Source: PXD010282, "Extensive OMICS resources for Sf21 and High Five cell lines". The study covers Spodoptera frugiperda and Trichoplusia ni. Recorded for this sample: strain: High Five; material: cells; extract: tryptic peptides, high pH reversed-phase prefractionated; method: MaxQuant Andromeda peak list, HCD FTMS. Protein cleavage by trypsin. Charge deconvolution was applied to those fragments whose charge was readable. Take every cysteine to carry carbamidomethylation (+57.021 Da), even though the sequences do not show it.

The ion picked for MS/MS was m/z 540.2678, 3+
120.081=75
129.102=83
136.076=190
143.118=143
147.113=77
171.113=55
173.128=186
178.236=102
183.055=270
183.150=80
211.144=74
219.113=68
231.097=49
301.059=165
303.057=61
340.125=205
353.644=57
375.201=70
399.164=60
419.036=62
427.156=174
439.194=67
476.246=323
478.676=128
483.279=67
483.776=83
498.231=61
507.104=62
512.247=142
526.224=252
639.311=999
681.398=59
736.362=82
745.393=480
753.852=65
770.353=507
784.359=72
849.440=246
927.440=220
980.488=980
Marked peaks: 639.311 (b(6)); 980.488 (b(9)); 770.353 (y(6)); 476.246 (y(4)); 849.440 (b(8)); 340.125 (internal SDH); 136.076 (immonium Y); 173.128 (a(2)); 427.156 (internal SSDH); 129.102 (y(1)-H2O); 736.362 (b(7)); 183.150 (internal PI-CO); 147.113 (y(1)); 211.144 (internal PI); 375.201 (y(3)); 439.194 (internal SDHV)
Proposed sequence: LSSDHVPIMYTNNK [99%]
PTMs: none; Formula: C70H111N19O23S; Calculated monoisotopic mass: 1617.7821 Da; Error: -0.3 ppm; Explained intensity: 60%; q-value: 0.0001